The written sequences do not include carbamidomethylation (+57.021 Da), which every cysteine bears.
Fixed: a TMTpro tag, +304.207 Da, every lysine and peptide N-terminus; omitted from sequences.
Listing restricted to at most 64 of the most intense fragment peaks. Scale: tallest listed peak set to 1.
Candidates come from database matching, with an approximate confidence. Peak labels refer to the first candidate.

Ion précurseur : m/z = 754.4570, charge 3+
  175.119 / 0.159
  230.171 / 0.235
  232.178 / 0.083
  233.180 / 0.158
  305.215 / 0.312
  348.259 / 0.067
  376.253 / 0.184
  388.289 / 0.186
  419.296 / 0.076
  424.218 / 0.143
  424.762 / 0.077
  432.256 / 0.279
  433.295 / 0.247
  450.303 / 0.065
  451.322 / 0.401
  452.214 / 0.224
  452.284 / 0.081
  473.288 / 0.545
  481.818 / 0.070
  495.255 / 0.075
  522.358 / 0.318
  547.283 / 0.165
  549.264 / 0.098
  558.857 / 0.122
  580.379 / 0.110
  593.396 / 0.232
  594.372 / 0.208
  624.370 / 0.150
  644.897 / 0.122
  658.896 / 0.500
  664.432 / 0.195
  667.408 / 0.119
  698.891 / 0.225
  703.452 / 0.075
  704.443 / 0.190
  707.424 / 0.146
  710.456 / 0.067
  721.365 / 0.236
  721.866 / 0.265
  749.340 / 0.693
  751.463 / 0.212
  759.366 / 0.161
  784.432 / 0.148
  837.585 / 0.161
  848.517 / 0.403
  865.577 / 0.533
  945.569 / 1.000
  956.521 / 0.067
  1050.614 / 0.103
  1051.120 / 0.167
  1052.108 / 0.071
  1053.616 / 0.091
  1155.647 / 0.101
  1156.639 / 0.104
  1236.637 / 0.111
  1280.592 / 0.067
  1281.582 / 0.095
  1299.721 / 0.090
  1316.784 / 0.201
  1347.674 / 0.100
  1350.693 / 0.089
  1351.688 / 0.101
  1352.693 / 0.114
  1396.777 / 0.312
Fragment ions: tag ion at 305.215, a1 at 348.259, b1 at 376.253, int PPSAA at 424.218, y6(2+) at 424.762, b3(2+) at 433.295, y1 at 451.322, int PPGAE at 452.214, y7(2+) at 473.288, b4(2+) at 481.818, int PPSAAA at 495.255, y2 at 522.358, int PPGAEP at 549.264, b6(2+) at 558.857, y3 at 593.396, b7(2+) at 594.372, b8(2+) at 658.896, y4 at 664.432, y12(2+) at 698.891, b9(2+) at 707.424, y5 at 751.463, a3 at 837.585, y6 at 848.517, b3 at 865.577, y7 at 945.569, y11 at 1299.721, b8 at 1316.784, y12 at 1396.777
Likeliest peptide: AGKPPGAEPPSAAAK
Confidence: probable, 90%
Also possible: -
Mods: only the fixed ones
Calculated mass: 2260.3361 Da
Explained intensity: 58%
Order taken from the database: G2-K3, P5-G6

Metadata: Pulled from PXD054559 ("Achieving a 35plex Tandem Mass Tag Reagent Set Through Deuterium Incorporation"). The sample was obtained from Homo sapiens. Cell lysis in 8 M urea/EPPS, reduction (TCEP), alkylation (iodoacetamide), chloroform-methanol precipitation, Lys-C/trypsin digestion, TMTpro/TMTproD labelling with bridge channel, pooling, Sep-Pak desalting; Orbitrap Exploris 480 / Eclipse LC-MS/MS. The sample: material: cells. Digestion was done with trypsin. The experiment used HCD for fragmentation.